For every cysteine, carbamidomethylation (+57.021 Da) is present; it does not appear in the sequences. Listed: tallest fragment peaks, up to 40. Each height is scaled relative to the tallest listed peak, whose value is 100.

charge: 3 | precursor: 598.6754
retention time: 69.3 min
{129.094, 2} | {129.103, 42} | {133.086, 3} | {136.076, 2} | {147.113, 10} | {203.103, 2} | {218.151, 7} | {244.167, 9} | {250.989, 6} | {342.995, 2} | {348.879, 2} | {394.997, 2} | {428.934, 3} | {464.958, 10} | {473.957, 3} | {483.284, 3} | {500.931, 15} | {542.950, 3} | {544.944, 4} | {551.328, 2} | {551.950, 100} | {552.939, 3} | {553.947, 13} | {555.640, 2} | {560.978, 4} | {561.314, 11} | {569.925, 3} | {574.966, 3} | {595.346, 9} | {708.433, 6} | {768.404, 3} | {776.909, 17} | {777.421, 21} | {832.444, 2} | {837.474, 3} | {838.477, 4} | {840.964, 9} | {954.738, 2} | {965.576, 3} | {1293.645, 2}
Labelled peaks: 129.103 is y1-H2O+, 136.076 is imm(Y), 147.113 is y1+, 218.151 is y2+, 483.284 is y8++, 560.978 is y14+++, 595.346 is y5+, 708.433 is y6+, 768.404 is y13-NH3++, 776.909 is y13++, 832.444 is y14-NH3++, 837.474 is y7+, 840.964 is y14++, 965.576 is y8+
Proposed peptides:
- IKNDKTEKEIYTLAK [secure]
PTMs: none
Elemental formula: C80H136N20O26
Theoretical neutral mass: 1792.9935 Da
Mass error: +6.1 ppm
Matched intensity: 34%
Bonds covered: 8 of 14
Protein: tRNA:m(4)X modification enzyme TRM13 homolog (TRMT13, Q9NUP7)
Position in protein: 299-313
Order not fixed by the main ion series: N3-E7, Y11-L13

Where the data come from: Source organism: Homo sapiens. Protease: trypsin. Frag. method: HCD.